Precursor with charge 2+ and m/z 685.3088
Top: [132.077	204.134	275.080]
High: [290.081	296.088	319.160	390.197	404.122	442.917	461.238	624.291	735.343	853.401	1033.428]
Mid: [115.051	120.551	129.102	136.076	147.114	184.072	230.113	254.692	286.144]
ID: NC[Carbamidomethyl]ELTQYAADGK
Certainty: secure
Molecular formula: C56H88N16O22S
Cleavages seen: 9 of 11
Protein: Uncharacterized protein (HMPREF9195_00637, A0AA87NS27)
Observed mass: 1368.603 Da
Annotated peaks: 147.114 y1, 204.134 y2, 319.160 y3, 390.197 y4, 461.238 y5, 624.291 y6, 853.401 y8, 275.080 b2, 404.122 b3, 129.102 y1-H2O, 1033.428 b9-H2O, 230.113 internal-TQ, 290.081 internal-C[Carbamidomethyl]E, 136.076 immonium Y

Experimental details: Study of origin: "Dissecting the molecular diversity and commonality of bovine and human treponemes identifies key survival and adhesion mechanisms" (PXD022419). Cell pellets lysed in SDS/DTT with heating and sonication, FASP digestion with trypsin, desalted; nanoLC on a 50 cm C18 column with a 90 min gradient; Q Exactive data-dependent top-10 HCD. Experimental condition: material: cell pellet. Peptides were generated by digestion with trypsin. Data acquired on Q Exactive.